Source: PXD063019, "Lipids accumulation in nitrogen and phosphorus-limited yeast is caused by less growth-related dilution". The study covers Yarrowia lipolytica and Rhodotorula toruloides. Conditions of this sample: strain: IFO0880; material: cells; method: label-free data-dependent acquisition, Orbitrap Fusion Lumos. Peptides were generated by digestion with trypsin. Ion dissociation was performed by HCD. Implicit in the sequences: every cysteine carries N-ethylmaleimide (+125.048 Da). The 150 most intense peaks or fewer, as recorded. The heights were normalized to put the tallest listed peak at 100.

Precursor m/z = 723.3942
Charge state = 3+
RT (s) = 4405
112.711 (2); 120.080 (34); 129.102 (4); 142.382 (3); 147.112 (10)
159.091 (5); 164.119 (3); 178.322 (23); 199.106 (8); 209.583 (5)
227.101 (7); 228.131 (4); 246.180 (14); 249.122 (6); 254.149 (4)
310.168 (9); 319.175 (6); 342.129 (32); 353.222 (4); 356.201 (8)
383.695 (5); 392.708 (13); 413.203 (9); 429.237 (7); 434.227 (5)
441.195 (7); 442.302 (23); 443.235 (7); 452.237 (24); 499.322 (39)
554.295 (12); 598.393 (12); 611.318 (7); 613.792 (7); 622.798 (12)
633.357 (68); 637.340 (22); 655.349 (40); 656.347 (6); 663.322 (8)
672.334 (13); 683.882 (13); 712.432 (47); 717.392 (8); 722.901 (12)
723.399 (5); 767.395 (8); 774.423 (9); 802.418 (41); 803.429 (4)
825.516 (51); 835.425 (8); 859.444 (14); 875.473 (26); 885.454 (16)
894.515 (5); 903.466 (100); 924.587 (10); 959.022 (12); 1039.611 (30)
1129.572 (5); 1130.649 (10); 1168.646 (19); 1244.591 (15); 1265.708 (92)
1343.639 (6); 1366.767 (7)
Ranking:
  ARGAPTTFTPEDVLNVGPVVK: very strong
Molecular formula: C97H158N26O30; Monoisotopic mass: 2167.1637 Da; Matched intensity: 86%; Order taken from the database: A1-A4, P5-T6, P18-V19
Interpreted peaks: y1+ = 147.112, y2+ = 246.180, y4+ = 442.302, y5+ = 499.322, y6+ = 598.393, y7+ = 712.432, y8+ = 825.516, y9+ = 924.587, y10+ = 1039.611, y11+ = 1168.646, y12+ = 1265.708, y12++ = 633.357, y13+ = 1366.767, y13++ = 683.882, b4+ = 356.201, b6+ = 554.295, b7+ = 655.349, b8+ = 802.418, b9+ = 903.466, b9++ = 452.237, b11+ = 1129.572, b12+ = 1244.591, b12++ = 622.798, b13+ = 1343.639, b13++ = 672.334, b16++ = 835.425, y1-H2O+ = 129.102, b7-H2O+ = 637.340, b7-H2O++ = 319.175, b8-H2O++ = 392.708, b9-H2O+ = 885.454, b9-H2O++ = 443.235, b12-H2O++ = 613.792, b13-H2O++ = 663.322, a8+ = 774.423, a9+ = 875.473, precursor-H2O+++ = 717.392, internal PT = 199.106, internal PE = 227.101, internal TF = 249.122, internal VGP = 254.149, internal PED = 342.129, internal PEDV = 441.195, immonium F = 120.080, b7+ iso1 = 656.347, b8+ iso1 = 803.429